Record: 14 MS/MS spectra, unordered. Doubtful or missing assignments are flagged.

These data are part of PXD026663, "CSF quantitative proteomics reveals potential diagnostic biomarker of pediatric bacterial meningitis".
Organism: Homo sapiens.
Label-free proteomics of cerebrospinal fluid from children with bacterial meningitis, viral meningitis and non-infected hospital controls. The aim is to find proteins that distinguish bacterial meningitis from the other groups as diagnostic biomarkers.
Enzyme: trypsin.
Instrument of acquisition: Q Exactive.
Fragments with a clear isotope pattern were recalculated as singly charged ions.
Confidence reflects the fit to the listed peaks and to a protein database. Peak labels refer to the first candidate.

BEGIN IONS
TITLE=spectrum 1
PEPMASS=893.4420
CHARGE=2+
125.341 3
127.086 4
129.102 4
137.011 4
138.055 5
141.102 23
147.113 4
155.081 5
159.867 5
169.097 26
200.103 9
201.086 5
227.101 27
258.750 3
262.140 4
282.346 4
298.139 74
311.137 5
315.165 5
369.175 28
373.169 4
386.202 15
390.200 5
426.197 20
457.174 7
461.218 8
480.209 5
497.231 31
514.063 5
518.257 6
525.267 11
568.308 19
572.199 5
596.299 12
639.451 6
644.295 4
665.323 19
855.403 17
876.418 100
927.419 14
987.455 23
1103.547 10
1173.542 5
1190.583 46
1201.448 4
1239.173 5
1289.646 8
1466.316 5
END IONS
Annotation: y1 +K = 147.113, y2 +D = 262.140, y3 +Q = 390.200, y4 +Q = 518.257, y5 +F = 665.323, y7 +PN = 876.418, y9 +VQ = 1103.547, y10 +S = 1190.583, y11 +V = 1289.646, b2 +AP = 169.097, b3 +E = 298.139, b4 +A = 369.175, b5 +Q = 497.231, b6 +V = 596.299, y1-H2O = 129.102, y3-NH3 = 373.169, y8-NH3 = 987.455, y10-NH3 = 1173.542, b5-NH3 = 480.209, a2 = 141.102, a6 = 568.308, int(AQ) = 200.103, int(EA) = 201.086, int(PE) = 227.101, int(QVS) = 315.165, int(AQVS) = 386.202, int(PEAQ) = 426.197, int(PEAQV) = 525.267
First choice: APEAQVSVQPNFQQDK
How sure: 99%
Bond coverage: 12 of 15
Species: Homo sapiens
Precursor neutral mass: 1784.869 Da

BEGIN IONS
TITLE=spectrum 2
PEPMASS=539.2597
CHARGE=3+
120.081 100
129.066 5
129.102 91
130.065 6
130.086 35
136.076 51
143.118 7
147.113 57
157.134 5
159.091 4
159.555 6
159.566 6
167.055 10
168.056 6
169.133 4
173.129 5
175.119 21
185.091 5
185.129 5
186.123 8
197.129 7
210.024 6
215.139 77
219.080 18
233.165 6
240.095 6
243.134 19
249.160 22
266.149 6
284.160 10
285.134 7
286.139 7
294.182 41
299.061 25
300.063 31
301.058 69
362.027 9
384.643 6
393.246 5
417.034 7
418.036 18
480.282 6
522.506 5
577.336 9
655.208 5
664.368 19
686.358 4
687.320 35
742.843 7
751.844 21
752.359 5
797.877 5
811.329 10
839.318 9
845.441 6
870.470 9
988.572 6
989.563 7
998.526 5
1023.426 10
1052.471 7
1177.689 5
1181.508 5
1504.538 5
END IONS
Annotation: nothing assigned
First choice: unidentified
Precursor neutral mass: 1614.757 Da

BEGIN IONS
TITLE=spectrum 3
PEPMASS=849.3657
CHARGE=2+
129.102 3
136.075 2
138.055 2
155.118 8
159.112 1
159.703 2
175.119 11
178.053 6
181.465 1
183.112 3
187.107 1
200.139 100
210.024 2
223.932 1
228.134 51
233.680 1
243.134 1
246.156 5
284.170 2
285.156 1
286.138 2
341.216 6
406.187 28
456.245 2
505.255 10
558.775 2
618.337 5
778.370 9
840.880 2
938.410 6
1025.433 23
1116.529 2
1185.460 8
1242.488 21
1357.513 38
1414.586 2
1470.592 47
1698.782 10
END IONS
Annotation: y1 +R = 175.119, y2 +A = 246.156, y3 +C(cam) = 406.187, y4 +V = 505.255, y5 +L = 618.337, y6 +C(cam) = 778.370, y7 +C(cam) = 938.410, y8 +S = 1025.433, y9 +C(cam) = 1185.460, y10 +G = 1242.488, y11 +D = 1357.513, y12 +L = 1470.592, b2 +(cam)-AV = 228.134, b3 +L = 341.216, b4 +D = 456.245, a2 = 200.139, int(LDG) = 286.138
First choice: (cam)-AVLDGC(cam)SC(cam)C(cam)LVC(cam)AR
How sure: 65%
Precursor neutral mass: 1696.717 Da

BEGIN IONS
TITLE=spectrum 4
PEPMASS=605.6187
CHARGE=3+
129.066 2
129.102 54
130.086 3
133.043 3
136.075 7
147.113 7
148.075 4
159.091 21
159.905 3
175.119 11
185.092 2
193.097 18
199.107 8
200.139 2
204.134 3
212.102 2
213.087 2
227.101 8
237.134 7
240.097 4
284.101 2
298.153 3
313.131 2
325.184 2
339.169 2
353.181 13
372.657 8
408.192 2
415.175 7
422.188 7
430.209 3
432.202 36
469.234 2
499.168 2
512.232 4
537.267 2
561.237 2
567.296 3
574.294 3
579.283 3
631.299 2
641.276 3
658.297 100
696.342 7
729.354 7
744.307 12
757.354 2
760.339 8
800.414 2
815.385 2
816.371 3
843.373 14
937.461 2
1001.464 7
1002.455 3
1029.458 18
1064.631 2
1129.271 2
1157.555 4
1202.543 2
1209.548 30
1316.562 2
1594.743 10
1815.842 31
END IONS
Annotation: y1 +R = 175.119, y3 +PC(cam) = 432.202, y4 +E = 561.237, y5 +P = 658.297, y11++ = 729.354, y12 +H = 1594.743, b5 = 744.307, b5++ = 372.657, b6 +V = 843.373, b6++ = 422.188, b7 +W = 1029.458, b8 +K = 1157.555, b8++ = 579.283, y3-NH3 = 415.175, y5-NH3 = 641.276, a1 = 193.097, a7 = 1001.464, int(PE-CO) = 199.107, int(PE) = 227.101, imm. C(cam) = 133.043, imm. Y = 136.075, imm. W = 159.091
First choice: (cam)-YHDRDVWKPEPC(cam)R
How sure: 85%
Could also be: YH(cam)DRDVWKPEPC(cam)R (5%)
Same sequence; the site is what is uncertain.
Bond coverage: 9 of 12
Species: Homo sapiens
Precursor neutral mass: 1813.834 Da

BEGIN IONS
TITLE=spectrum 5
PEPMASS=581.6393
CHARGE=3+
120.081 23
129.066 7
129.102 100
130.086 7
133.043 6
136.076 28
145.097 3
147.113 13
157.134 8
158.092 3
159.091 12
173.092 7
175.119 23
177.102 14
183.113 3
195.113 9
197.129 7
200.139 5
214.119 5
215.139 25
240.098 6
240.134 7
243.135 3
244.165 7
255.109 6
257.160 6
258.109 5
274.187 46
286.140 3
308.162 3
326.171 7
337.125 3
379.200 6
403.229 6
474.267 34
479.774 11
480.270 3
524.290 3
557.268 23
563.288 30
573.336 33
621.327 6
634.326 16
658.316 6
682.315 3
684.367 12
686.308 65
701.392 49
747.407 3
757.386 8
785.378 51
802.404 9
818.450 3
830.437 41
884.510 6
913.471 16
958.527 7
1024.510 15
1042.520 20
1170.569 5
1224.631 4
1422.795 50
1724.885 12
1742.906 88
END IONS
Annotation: y1 +R = 175.119, y2 +V = 274.187, y3 +E = 403.229, y4 +A = 474.267, y5 +V = 573.336, y6 +Q = 701.392, y7 +E = 830.437, y8 +K = 958.527, y8++ = 479.774, b4 = 557.268, b5 +E = 686.308, b6 +V = 785.378, b7 +K = 913.471, b8 +E = 1042.520, b9 +Q = 1170.569, y1-NH3 = 158.092, y2-NH3 = 257.160, y6-NH3 = 684.367, b2-NH3 = 255.109, b8-H2O = 1024.510, a5 = 658.316, a6 = 757.386, precursor = 1742.906, int(EQ-H2O) = 240.098, int(EQ) = 258.109, int(LD(cam)) = 286.140
First choice: DRLD(cam)EVKEQVAEVR
How sure: 45%
Could also be: (cam)-DRLDEVKEQVAEVR (20%)
Same sequence; the site is what is uncertain.
Precursor neutral mass: 1741.896 Da

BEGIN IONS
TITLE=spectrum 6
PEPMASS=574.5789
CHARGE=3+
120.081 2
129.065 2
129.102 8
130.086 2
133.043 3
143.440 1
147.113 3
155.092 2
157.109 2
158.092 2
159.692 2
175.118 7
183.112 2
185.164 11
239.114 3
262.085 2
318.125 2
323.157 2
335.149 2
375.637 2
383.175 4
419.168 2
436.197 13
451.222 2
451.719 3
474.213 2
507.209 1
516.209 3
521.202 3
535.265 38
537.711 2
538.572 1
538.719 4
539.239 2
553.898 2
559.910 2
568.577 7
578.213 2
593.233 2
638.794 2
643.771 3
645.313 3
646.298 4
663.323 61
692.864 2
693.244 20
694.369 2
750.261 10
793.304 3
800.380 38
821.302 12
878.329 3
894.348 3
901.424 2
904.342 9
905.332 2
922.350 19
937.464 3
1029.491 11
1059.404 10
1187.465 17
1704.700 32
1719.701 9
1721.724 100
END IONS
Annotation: y1 +R = 175.118, y2 +C(cam) = 335.149, y3 +T = 436.197, y4 +V = 535.265, y5 +Q = 663.323, y6 +H = 800.380, y7 +T = 901.424, y7++ = 451.222, y9 +GA = 1029.491, b4 = 578.213, b5 +N(deam) = 693.244, b6 +G = 750.261, b6++ = 375.637, b7 +A = 821.302, b8 +T = 922.350, b9 +H = 1059.404, b10 +Q = 1187.465, b11++ +V = 643.771, y1-H2O = 157.109, y1-NH3 = 158.092, y2-NH3 = 318.125, y3-NH3 = 419.168, y5-H2O = 645.313, y5-NH3 = 646.298, y5-H2O++ = 323.157, b8-H2O = 904.342, b8-NH3 = 905.332, b9-H2O++ = 521.202, a7 = 793.304, a8 = 894.348, precursor-H2O+++ = 568.577, precursor = 1721.724, int(GA) = 129.065, int(TH) = 239.114, int(C(cam)T) = 262.085, imm. C(cam) = 133.043
First choice: RC(cam)TC(cam)N(deam)GATHQVTC(cam)R
How sure: 90%
Bond coverage: 10 of 13
Species: Homo sapiens
Precursor neutral mass: 1720.715 Da

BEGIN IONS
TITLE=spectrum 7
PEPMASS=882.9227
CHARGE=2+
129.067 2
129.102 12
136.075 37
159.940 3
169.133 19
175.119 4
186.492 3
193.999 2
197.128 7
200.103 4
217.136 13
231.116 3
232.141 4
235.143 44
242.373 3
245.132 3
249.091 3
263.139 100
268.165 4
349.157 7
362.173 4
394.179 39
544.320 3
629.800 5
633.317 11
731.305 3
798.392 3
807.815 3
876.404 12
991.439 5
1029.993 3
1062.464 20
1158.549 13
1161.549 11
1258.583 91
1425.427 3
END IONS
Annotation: y1 +R = 175.119, y6 = 876.404, y7 +D = 991.439, y8 +A = 1062.464, y9 +V = 1161.549, y10 +P = 1258.583, y10++ = 629.800, b2 +YV = 263.139, b3 +M = 394.179, y5-NH3 = 731.305, b2-H2O = 245.132, a2 = 235.143, int(PV-CO) = 169.133, int(PV) = 197.128, int(VM) = 231.116, int(PVA) = 268.165, imm. Y = 136.075
First choice: YVMLPVADQD(cam)QC(cam)IR
How sure: 30%
Precursor neutral mass: 1763.831 Da

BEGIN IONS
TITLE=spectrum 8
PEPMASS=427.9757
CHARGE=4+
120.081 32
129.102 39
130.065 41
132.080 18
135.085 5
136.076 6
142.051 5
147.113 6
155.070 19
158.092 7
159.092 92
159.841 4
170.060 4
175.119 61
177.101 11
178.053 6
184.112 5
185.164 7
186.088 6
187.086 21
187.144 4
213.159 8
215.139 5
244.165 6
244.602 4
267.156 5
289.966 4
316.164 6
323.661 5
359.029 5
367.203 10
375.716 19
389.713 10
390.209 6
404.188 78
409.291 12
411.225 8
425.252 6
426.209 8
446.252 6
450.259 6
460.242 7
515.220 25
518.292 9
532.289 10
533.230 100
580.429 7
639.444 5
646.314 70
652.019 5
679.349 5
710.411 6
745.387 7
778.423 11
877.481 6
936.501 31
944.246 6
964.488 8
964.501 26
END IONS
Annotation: y1 +R = 175.119, y3 +ND = 404.188, y4 +E = 533.230, y5 +L = 646.314, y5++ = 323.661, y6 +V = 745.387, b7 = 778.423, b7++ = 389.713, b8 +W = 964.501, b9++ +V = 532.289, y1-NH3 = 158.092, y4-H2O = 515.220, a8 = 936.501, int(VL-CO) = 185.164, int(GQ) = 186.088, int(VL) = 213.159, imm. W = 159.092
First choice: VKHN(deam)GQIWVLENDR
How sure: 75%
Could also be: VKHNGQ(deam)IWVLENDR (5%)
Same sequence; the site is what is uncertain.
Precursor neutral mass: 1707.874 Da

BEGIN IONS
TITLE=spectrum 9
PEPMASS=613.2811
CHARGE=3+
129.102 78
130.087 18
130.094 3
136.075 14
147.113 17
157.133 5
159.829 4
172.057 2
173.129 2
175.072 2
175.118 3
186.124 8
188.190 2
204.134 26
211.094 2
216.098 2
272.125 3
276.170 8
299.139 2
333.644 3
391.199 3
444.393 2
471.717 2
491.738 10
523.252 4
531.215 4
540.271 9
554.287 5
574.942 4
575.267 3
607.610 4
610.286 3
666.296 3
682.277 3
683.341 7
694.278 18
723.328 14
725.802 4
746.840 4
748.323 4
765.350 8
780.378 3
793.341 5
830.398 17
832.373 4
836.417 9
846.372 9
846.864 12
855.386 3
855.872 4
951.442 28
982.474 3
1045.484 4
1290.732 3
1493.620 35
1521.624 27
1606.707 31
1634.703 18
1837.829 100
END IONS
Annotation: y1 +K = 147.113, y2 +G = 204.134, y7 = 683.341, y8 +F = 830.398, y10 +SQ = 1045.484, y10++ = 523.252, y16+++ = 574.942, b5 = 531.215, b6 +Y = 694.278, b7 +V = 793.341, b12++ = 682.277, b13++ +S = 725.802, b14 +A = 1521.624, b15 +L = 1634.703, b16++ +G = 846.372, y1-H2O = 129.102, y1-NH3 = 130.087, y2-H2O = 186.124, y7-NH3 = 666.296, a2 = 175.072, a7 = 765.350, a14 = 1493.620, a15 = 1606.707, precursor-NH3+++ = 607.610, precursor = 1837.829, int(GSA) = 216.098, imm. Y = 136.075
First choice: DSGRDYVSQFEGSALGK with a sodium ion in place of a proton (+21.982 Da) (unlocalised)
How sure: 90%
Species: Homo sapiens
Precursor neutral mass: 1836.821 Da

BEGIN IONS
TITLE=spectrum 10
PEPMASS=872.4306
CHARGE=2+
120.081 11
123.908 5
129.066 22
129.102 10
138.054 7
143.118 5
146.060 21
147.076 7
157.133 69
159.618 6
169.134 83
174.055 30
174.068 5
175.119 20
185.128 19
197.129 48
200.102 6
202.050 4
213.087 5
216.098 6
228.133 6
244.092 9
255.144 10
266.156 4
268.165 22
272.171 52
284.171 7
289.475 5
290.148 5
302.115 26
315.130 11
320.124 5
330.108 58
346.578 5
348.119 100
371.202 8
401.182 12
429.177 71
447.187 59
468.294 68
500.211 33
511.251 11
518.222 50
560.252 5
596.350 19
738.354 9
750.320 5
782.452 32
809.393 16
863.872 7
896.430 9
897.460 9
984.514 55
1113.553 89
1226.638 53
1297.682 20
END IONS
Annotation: y1 +R = 175.119, y2 +P = 272.171, y4 +PV = 468.294, y5 +Q = 596.350, y7 +SV = 782.452, y9 +SD = 984.514, y10 +E = 1113.553, y11 +I = 1226.638, y12 +A = 1297.682, b2 +EW(diox) = 348.119, b3 +V = 447.187, b4 +A = 518.222, y2-NH3 = 255.144, b2-H2O = 330.108, b3-H2O = 429.177, b4-H2O = 500.211, a2 = 320.124, int(AI-CO) = 157.133, int(PV-CO) = 169.134, int(AI) = 185.128, int(PV) = 197.129, int(VQ) = 228.133
First choice: EW(diox)VAIESDSVQPVPR
How sure: 90%
Bond coverage: 10 of 14
Species: Homo sapiens
Precursor neutral mass: 1742.847 Da

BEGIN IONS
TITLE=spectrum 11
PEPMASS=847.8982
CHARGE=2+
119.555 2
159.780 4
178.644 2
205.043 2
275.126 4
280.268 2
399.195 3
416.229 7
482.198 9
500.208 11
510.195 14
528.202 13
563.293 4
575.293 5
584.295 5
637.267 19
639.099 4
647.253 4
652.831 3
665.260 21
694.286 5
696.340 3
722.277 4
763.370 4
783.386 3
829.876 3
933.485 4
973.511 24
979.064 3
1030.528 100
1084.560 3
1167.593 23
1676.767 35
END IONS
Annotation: nothing assigned
First choice: unknown
Precursor neutral mass: 1693.782 Da

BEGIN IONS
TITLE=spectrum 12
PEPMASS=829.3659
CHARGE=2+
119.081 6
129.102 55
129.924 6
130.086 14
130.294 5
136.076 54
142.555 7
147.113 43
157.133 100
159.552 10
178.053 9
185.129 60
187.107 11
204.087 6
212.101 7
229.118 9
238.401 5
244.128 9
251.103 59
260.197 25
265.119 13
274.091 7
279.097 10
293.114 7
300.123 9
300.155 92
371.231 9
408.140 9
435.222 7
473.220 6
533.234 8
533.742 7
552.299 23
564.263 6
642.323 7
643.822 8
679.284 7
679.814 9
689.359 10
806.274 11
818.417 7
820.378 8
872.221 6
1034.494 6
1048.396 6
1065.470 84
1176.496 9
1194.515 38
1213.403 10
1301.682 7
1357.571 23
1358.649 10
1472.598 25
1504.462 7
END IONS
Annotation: y1 +K = 147.113, y2 +L = 260.197, y4 +YE = 552.299, y5 +H = 689.359, y6 +E = 818.417, y8 +SC(cam) = 1065.470, y8++ = 533.234, y9 +E = 1194.515, y10 +Y = 1357.571, y11 +D = 1472.598, b2 +AL = 185.129, b3 +D = 300.155, b6 +YES = 679.284, y1-H2O = 129.102, y1-NH3 = 130.086, y3-H2O = 371.231, y9-H2O = 1176.496, a2 = 157.133, int(LD) = 229.118, int(DY-CO) = 251.103, int(YE-CO) = 265.119, int(DY) = 279.097, int(YE) = 293.114, int(DYE) = 408.140, imm. Y = 136.076
First choice: ALDYESC(cam)EHYELK with an M+1 precursor
How sure: 99%
Bond coverage: 10 of 12
Species: Homo sapiens
Precursor neutral mass: 1656.717 Da (M+1 peak)

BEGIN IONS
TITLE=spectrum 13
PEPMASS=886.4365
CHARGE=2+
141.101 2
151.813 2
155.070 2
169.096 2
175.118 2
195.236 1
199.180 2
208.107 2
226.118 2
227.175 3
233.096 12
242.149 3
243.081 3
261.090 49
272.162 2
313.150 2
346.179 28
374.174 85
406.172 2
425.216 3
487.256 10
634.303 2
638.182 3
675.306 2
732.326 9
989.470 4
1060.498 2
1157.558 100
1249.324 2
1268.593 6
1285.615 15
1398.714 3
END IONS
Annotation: y1 +R = 175.118, y3 +SY = 425.216, y5 +SY = 675.306, y6 +G = 732.326, y9 +GSL = 989.470, y10 +A = 1060.498, y11 +P = 1157.558, y12 +Q = 1285.615, y13 +L = 1398.714, b2 +(fo)-TM = 261.090, b3 +L = 374.174, b4 +L = 487.256, y12-NH3 = 1268.593, y12-H2O++ = 634.303, b2-H2O = 243.081, a2 = 233.096, a3 = 346.179, int(PA-CO) = 141.101, int(PA) = 169.096, int(LL-CO) = 199.180, int(QP) = 226.118, int(LL) = 227.175, int(LQ) = 242.149, int(PAGS) = 313.150
First choice: (fo)-TMLLQPAGSLGSYSYR
How sure: 75%
Could also be: T(fo)MLLQPAGSLGSYSYR (10%)
Same sequence; the site is what is uncertain.
Species: Homo sapiens
Precursor neutral mass: 1770.858 Da

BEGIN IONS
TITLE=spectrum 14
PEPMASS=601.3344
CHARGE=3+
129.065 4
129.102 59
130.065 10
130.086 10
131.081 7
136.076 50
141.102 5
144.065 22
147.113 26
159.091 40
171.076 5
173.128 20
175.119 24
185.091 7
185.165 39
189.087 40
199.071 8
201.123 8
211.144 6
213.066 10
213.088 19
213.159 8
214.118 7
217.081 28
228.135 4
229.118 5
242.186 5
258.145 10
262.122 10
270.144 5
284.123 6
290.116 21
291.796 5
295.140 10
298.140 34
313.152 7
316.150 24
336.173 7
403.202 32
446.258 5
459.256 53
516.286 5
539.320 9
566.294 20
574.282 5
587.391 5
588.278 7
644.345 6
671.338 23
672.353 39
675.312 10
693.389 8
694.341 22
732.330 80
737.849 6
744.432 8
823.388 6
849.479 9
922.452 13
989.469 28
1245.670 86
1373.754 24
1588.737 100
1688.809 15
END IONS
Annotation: y1 +K = 147.113, y2 +E(na) = 298.140, y6 = 694.341, y7 +E = 823.388, y8 +V = 922.452, y11 +PLL = 1245.670, y12 +K = 1373.754, b2 +DT = 217.081, b3 +V = 316.150, y1-H2O = 129.102, y1-NH3 = 130.086, y10-NH3++ = 566.294, b2-H2O = 199.071, b5-H2O = 539.320, b14-NH3++ = 744.432, a2 = 189.087, int(PEG) = 284.123
First choice: DTVIKPLLVEPEGLEK with a sodium ion in place of a proton (+21.982 Da); the site is not settled
How sure: 90%
Species: Homo sapiens
Precursor neutral mass: 1800.981 Da